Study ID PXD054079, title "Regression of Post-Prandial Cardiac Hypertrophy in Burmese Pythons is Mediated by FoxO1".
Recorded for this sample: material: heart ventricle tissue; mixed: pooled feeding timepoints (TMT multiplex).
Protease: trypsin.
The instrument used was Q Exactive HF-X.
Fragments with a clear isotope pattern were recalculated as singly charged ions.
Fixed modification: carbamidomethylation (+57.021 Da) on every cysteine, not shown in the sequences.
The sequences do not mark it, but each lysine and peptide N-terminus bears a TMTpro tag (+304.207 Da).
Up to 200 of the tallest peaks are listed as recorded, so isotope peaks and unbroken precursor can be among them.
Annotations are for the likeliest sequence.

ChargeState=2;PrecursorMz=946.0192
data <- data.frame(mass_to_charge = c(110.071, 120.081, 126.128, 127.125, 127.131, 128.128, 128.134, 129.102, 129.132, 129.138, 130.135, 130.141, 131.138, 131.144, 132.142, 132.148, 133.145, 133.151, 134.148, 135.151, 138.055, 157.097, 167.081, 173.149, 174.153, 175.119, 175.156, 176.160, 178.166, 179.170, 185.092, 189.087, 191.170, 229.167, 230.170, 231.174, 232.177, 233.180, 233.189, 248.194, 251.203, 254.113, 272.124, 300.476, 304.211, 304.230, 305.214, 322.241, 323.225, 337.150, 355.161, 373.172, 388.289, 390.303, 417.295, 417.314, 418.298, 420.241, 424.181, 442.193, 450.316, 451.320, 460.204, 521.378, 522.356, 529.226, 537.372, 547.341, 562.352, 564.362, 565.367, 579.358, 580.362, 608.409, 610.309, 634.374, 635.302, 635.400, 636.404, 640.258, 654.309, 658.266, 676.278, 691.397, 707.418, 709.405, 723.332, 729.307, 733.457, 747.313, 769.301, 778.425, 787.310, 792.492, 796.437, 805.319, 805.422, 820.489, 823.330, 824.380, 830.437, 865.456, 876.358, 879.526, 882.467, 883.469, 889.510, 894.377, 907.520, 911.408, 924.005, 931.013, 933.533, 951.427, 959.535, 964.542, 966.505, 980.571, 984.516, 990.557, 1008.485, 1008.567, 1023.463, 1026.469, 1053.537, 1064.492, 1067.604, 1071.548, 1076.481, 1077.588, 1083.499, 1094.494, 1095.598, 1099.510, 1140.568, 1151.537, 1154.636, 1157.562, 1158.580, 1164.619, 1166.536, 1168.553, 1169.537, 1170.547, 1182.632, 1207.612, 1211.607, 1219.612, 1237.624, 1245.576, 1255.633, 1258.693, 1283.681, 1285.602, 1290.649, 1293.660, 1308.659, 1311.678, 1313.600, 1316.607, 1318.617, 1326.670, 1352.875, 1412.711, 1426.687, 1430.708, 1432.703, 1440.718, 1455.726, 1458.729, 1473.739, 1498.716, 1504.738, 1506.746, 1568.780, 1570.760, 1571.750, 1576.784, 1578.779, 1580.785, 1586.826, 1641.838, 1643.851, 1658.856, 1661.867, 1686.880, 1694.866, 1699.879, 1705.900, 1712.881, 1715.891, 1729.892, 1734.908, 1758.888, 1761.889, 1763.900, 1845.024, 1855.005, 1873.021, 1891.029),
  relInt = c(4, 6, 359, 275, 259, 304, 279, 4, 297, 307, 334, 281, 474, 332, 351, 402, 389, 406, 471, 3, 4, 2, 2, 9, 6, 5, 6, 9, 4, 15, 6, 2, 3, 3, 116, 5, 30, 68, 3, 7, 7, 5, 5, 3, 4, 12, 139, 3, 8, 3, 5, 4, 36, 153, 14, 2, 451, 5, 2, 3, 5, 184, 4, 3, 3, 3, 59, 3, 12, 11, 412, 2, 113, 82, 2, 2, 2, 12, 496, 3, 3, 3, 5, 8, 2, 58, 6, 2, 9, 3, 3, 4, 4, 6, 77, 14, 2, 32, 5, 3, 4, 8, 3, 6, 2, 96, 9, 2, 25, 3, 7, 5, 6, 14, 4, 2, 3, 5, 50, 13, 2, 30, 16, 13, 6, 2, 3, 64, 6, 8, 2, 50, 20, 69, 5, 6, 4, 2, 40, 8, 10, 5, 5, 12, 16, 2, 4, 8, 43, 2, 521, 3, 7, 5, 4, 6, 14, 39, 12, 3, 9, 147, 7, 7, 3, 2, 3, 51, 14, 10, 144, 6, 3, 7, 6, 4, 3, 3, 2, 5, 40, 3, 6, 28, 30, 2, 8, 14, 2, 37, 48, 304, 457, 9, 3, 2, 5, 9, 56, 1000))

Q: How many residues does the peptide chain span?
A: It has 12 residues.

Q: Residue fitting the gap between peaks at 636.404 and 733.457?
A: The residue matching the gap of 97.053 is proline (P), residue mass 97.053.

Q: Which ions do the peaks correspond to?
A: 120.081 [immonium F]; 126.128 [reporter]; 127.125 [reporter]; 127.131 [reporter]; 128.128 [reporter]; 128.134 [reporter]; 129.132 [reporter]; 129.138 [reporter]; 130.135 [reporter]; 130.141 [reporter]; 131.138 [reporter]; 131.144 [reporter]; 132.142 [reporter]; 132.148 [reporter]; 133.145 [reporter]; 133.151 [reporter]; 134.148 [reporter]; 135.151 [reporter]; 157.097 [internal PS-CO]; 167.081 [internal PS-H2O]; 185.092 [internal PS]; 189.087 [internal ST]; 254.113 [internal PSS-H2O]; 272.124 [internal PSS]; 305.214 [tag ion]; 373.172 [internal PSST]; 390.303 [a1]; 418.298 [b1]; 451.320 [y1]; 460.204 [internal PSSTS]; 537.372 [a2]; 562.352 [y2-H2O]; 565.367 [b2]; 580.362 [y2]; 608.409 [a3]; 636.404 [b3]; 691.397 [y3-H2O]; 709.405 [y3]; 733.457 [b4]; 778.425 [y4-H2O]; 792.492 [a5]; 796.437 [y4]; 820.489 [b5]; 865.456 [y5-H2O]; 879.526 [a6]; 883.469 [y5]; 889.510 [b6-H2O]; 907.520 [b6]; 966.505 [y6-H2O]; 980.571 [a7]; 984.516 [y6]; 990.557 [b7-H2O]; 1008.567 [b7]; 1053.537 [y7-H2O]; 1067.604 [a8]; 1071.548 [y7]; 1077.588 [b8-H2O]; 1095.598 [b8]; 1140.568 [y8-H2O]; 1154.636 [a9]; 1158.580 [y8]; 1164.619 [b9-H2O]; 1182.632 [b9]; 1237.624 [y9-H2O]; 1255.633 [y9]; 1283.681 [a10]; 1293.660 [b10-H2O]; 1308.659 [y10-H2O]; 1311.678 [b10]; 1326.670 [y10]; 1440.718 [b11]; 1455.726 [y11-H2O]; 1473.739 [y11]; 1891.029 [prec]

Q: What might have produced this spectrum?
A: LFAPSSTSSEEK 99%